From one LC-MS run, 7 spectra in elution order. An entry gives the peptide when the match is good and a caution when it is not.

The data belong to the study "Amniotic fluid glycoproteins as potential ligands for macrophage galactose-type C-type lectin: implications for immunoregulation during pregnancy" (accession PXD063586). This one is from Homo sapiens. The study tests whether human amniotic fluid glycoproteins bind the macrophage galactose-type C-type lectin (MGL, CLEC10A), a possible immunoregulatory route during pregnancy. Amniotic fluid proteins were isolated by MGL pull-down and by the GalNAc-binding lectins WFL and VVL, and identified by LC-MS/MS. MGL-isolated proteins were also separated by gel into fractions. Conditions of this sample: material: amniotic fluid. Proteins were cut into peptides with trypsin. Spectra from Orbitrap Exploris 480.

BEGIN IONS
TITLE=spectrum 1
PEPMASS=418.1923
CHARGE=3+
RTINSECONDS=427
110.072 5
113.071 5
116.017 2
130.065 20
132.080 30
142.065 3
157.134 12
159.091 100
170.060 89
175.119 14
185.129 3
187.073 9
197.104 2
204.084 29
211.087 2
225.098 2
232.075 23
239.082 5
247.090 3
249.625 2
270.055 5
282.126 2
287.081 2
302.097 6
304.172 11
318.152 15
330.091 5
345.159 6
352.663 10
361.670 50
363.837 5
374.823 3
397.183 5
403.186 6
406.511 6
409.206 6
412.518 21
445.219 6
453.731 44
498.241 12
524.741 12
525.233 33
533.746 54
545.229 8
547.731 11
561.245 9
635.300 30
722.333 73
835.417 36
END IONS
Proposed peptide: WC[+57.0215]ALSHH[+57.0215]ER
Confidence: low
Close rivals: WC[+57.0215]ALSHHE[+57.0215]R [very low]
The peaks do not settle the modification site.
Identified fragments, assuming the first: 175.119 -> y1 | 498.241 -> y3 | 249.625 -> y3^2 | 635.300 -> y4 | 318.152 -> y4^2 | 722.333 -> y5 | 361.670 -> y5^2 | 835.417 -> y6 | 453.731 -> y7^2 | 533.746 -> y8^2 | 352.663 -> y5-H2O^2 | 409.206 -> y6-H2O^2 | 445.219 -> y7-NH3^2 | 524.741 -> y8-H2O^2 | 525.233 -> y8-NH3^2 | 412.518 -> p-NH3^3 | 157.134 -> int AL-CO | 185.129 -> int AL | 197.104 -> int SH-CO | 225.098 -> int SH | 232.075 -> int C[+57.0215]A | 345.159 -> int C[+57.0215]AL | 110.072 -> immonium H | 159.091 -> immonium W

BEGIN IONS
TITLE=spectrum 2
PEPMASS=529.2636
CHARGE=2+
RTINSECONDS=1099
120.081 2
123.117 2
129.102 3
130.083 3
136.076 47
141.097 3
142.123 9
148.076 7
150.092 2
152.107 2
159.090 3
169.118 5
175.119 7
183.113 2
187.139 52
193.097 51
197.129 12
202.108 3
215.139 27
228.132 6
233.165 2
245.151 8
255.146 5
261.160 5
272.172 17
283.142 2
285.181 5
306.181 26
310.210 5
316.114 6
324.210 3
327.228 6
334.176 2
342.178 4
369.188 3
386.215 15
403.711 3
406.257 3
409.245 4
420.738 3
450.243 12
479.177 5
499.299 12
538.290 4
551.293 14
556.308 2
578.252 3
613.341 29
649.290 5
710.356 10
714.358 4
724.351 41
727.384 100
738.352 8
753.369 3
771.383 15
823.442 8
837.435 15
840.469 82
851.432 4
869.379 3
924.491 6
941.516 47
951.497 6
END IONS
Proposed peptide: [+57.0215]-YLGEEYVK
Confidence: low
Identified fragments: 409.245 -> y3 | 538.290 -> y4 | 724.351 -> y6 | 837.435 -> y7 | 334.176 -> b2 | 129.102 -> y1-H2O | 193.097 -> a1 | 306.181 -> a2 | 316.114 -> int GEE | 479.177 -> int GEEY | 136.076 -> immonium Y

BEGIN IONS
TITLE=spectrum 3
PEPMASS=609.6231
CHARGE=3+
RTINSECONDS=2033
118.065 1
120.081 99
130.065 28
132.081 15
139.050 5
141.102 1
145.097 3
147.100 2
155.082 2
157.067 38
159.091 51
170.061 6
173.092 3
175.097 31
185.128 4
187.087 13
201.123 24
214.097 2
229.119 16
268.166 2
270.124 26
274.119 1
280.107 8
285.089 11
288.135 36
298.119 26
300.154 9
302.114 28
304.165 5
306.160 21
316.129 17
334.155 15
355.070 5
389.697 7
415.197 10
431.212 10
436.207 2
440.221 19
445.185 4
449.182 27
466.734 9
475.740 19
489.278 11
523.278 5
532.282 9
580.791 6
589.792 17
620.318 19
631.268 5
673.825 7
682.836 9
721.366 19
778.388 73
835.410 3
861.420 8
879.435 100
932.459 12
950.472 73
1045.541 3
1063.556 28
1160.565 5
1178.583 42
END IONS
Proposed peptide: EWFWDLATGTMK[+57.0215]ER
Confidence: high
Modifications: carbamidomethylation on K12 | Elemental formula: C83H119N21O24S | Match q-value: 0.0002
Identified fragments: 304.165 -> y2 | 489.278 -> y3 | 620.318 -> y4 | 721.366 -> y5 | 778.388 -> y6 | 389.697 -> y6^2 | 879.435 -> y7 | 440.221 -> y7^2 | 950.472 -> y8 | 475.740 -> y8^2 | 1063.556 -> y9 | 532.282 -> y9^2 | 1178.583 -> y10 | 589.792 -> y10^2 | 682.836 -> y11^2 | 316.129 -> b2 | 861.420 -> y7-H2O | 431.212 -> y7-H2O^2 | 932.459 -> y8-H2O | 466.734 -> y8-H2O^2 | 1045.541 -> y9-H2O | 523.278 -> y9-H2O^2 | 1160.565 -> y10-H2O | 580.791 -> y10-H2O^2 | 673.825 -> y11-H2O^2 | 298.119 -> b2-H2O | 445.185 -> b3-H2O | 631.268 -> b4-H2O | 288.135 -> a2 | 145.097 -> int AT-CO | 155.082 -> int AT-H2O | 173.092 -> int AT | 185.128 -> int LA | 201.123 -> int DL-CO | 229.119 -> int DL | 274.119 -> int WD-CO | 300.154 -> int DLA | 302.114 -> int WD | 306.160 -> int WF-CO | 334.155 -> int WF | 415.197 -> int WDL | 449.182 -> int FWD | 120.081 -> immonium F | 159.091 -> immonium W

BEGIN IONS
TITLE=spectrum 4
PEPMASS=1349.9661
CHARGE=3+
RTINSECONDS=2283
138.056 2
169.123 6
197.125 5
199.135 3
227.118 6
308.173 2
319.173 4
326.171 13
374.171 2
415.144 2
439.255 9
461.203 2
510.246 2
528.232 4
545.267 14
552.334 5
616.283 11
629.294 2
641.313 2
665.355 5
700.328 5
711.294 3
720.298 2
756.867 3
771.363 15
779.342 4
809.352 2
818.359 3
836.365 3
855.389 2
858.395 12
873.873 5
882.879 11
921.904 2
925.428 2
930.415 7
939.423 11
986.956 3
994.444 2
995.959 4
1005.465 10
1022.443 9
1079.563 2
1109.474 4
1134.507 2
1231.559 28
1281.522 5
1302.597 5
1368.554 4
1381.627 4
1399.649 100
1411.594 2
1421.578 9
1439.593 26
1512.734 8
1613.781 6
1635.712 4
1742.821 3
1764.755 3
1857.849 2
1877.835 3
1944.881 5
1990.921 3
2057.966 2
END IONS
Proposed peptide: LH[+57.0215]DNQNGWSGDSAPVELILSDETLPAPEFSPEPESGR
Confidence: moderate
Close rivals: [+57.0215]-LHDNQNGWSGDSAPVELILSDETLPAPEFSPEPESGR [very low]
The peaks do not settle the modification site.
Identified fragments, assuming the first: 319.173 -> y3 | 545.267 -> y5 | 771.363 -> y7 | 858.395 -> y8 | 1005.465 -> y9 | 1134.507 -> y10 | 1231.559 -> y11 | 616.283 -> y11^2 | 1302.597 -> y12 | 1399.649 -> y13 | 700.328 -> y13^2 | 1512.734 -> y14 | 756.867 -> y14^2 | 1613.781 -> y15 | 1742.821 -> y16 | 1857.849 -> y17 | 1944.881 -> y18 | 2057.966 -> y19 | 308.173 -> b2 | 779.342 -> b6 | 836.365 -> b7 | 1022.443 -> b8 | 1109.474 -> b9 | 1281.522 -> b11 | 1368.554 -> b12 | 1439.593 -> b13 | 720.298 -> b13^2 | 1635.712 -> b15 | 818.359 -> b15^2 | 1764.755 -> b16 | 882.879 -> b16^2 | 1877.835 -> b17 | 939.423 -> b17^2 | 1990.921 -> b18 | 995.959 -> b18^2 | 1381.627 -> y13-H2O | 1421.578 -> b13-H2O | 711.294 -> b13-H2O^2 | 809.352 -> b15-H2O^2 | 873.873 -> b16-H2O^2 | 930.415 -> b17-H2O^2 | 986.956 -> b18-H2O^2 | 994.444 -> a8 | 1411.594 -> a13 | 326.171 -> int PVE | 374.171 -> int PEF | 439.255 -> int PVEL | 461.203 -> int PEFS | 629.294 -> int PAPEFS

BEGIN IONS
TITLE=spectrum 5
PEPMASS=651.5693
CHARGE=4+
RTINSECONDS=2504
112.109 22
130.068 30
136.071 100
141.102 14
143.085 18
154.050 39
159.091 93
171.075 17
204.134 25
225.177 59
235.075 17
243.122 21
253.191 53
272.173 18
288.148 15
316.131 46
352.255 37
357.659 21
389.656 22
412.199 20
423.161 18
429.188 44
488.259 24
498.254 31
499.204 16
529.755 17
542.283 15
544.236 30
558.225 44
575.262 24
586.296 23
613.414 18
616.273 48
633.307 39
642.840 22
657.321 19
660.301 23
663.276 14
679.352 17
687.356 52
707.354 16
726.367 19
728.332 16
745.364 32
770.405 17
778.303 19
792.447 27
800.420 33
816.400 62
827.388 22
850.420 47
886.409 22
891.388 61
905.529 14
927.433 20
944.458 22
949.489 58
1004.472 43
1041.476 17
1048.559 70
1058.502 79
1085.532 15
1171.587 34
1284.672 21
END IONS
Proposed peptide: SM[+15.9949]GGK[+57.0215]EDLIWELLNQAQEHFGK
Confidence: low
Close rivals: SM[+15.9949]GGKE[+57.0215]DLIWELLNQAQEHFGK [very low]
The peaks do not settle the modification site.
Identified fragments, assuming the first: 204.134 -> y2 | 488.259 -> y4 | 745.364 -> y6 | 816.400 -> y7 | 944.458 -> y8 | 1058.502 -> y9 | 529.755 -> y9^2 | 1171.587 -> y10 | 586.296 -> y10^2 | 1284.672 -> y11 | 642.840 -> y11^2 | 707.354 -> y12^2 | 235.075 -> b2 | 663.276 -> b6 | 778.303 -> b7 | 389.656 -> b7^2 | 891.388 -> b8 | 1004.472 -> b9 | 660.301 -> b11^2 | 728.332 -> y6-NH3 | 927.433 -> y8-NH3 | 1041.476 -> y9-NH3 | 171.075 -> b2-CH4SO | 827.388 -> b8-CH4SO | 159.091 -> immonium W

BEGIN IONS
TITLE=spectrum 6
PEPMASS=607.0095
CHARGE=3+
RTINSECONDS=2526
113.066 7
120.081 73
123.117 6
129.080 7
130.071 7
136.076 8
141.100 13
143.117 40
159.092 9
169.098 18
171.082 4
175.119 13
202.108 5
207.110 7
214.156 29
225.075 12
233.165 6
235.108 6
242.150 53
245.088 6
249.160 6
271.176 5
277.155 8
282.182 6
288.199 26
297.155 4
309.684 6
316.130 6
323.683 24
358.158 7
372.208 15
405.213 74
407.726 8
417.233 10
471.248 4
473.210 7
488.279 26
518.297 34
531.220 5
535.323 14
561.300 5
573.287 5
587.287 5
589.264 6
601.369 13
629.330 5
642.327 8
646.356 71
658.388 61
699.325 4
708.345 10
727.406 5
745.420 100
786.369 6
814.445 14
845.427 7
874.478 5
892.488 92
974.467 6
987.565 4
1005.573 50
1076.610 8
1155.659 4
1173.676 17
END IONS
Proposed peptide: [+57.0215]-LAYLQPALFSGLAELR
Confidence: moderate
Identified fragments: 175.119 -> y1 | 488.279 -> y4 | 601.369 -> y5 | 658.388 -> y6 | 745.420 -> y7 | 892.488 -> y8 | 1005.573 -> y9 | 1076.610 -> y10 | 242.150 -> b2 | 405.213 -> b3 | 518.297 -> b4 | 646.356 -> b5 | 814.445 -> b7 | 271.176 -> y2-NH3 | 727.406 -> y7-H2O | 874.478 -> y8-H2O | 987.565 -> y9-H2O | 1155.659 -> y11-H2O | 629.330 -> b5-NH3 | 143.117 -> a1 | 214.156 -> a2 | 169.098 -> int PA | 235.108 -> int AY | 249.160 -> int YL-CO | 277.155 -> int YL | 282.182 -> int PAL | 297.155 -> int QPA | 120.081 -> immonium F | 136.076 -> immonium Y

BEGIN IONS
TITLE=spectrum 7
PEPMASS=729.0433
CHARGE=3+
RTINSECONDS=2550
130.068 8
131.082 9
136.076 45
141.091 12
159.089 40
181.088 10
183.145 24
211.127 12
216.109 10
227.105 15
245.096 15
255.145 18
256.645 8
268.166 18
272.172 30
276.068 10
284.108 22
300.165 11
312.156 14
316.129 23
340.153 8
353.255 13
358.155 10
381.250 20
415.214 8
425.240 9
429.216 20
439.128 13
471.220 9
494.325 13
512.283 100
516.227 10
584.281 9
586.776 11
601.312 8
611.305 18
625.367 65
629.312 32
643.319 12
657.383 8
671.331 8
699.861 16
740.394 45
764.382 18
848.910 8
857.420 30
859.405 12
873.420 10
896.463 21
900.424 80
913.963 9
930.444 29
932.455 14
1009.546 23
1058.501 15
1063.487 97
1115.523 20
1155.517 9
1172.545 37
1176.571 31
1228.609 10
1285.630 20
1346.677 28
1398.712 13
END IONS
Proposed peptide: SAGWNIPIGLLYC[+57.0215]DLPE[+14.0157]PR
Confidence: high
Modifications: carbamidomethylation on C13 and methylation on E17 | Elemental formula: C100H153N25O28S | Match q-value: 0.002
Identified fragments: 272.172 -> y2 | 512.283 -> y4 | 256.645 -> y4^2 | 625.367 -> y5 | 740.394 -> y6 | 900.424 -> y7 | 1063.487 -> y8 | 1176.571 -> y9 | 1346.677 -> y11 | 896.463 -> b9 | 1009.546 -> b10 | 255.145 -> y2-NH3 | 131.082 -> a2 | 268.166 -> int PIG | 381.250 -> int IPIG | 439.128 -> int YC[+57.0215]D | 136.076 -> immonium Y